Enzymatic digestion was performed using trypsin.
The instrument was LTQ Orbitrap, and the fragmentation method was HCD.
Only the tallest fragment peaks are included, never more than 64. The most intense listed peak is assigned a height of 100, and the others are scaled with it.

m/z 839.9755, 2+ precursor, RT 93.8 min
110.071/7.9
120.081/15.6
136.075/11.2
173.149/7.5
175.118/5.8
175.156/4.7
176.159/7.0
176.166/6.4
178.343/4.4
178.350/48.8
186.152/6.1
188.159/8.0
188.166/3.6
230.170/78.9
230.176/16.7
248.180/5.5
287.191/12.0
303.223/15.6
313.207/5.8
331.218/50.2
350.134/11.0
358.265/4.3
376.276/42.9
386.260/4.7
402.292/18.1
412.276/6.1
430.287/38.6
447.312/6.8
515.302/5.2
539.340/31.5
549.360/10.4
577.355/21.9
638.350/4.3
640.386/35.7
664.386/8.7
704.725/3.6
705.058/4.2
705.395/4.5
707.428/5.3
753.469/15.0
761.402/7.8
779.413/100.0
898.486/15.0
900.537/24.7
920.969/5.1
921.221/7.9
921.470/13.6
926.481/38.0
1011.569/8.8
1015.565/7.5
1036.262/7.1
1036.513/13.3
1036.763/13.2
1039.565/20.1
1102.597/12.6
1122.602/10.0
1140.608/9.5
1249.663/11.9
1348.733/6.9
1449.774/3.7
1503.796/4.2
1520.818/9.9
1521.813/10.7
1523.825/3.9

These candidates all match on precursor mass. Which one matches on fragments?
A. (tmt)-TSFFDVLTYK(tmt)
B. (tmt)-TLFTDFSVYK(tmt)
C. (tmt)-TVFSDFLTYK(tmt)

C fits best. Matching the b and y ions to the spectrum gives 9 for A, 5 for B and 17 for C.

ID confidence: 99%
Assignments:
y1	376.276
y2	539.340
y3	640.386
y4	753.469
y5	900.537
y6	1015.565
y7	1102.597
y8	1249.663
y9	1348.733
b1	331.218
b2	430.287
b3	577.355
b4	664.386
b5	779.413
b6	926.481
b7	1039.565
b8	1140.608
y1-H2O	358.265
b2-H2O	412.276
b5-H2O	761.402
b8-H2O	1122.602
a1	303.223
a2	402.292
a3	549.360
a6	898.486
a7	1011.569
internal FSD	350.134
imm(F)	120.081
imm(Y)	136.075
cleaved tag	230.170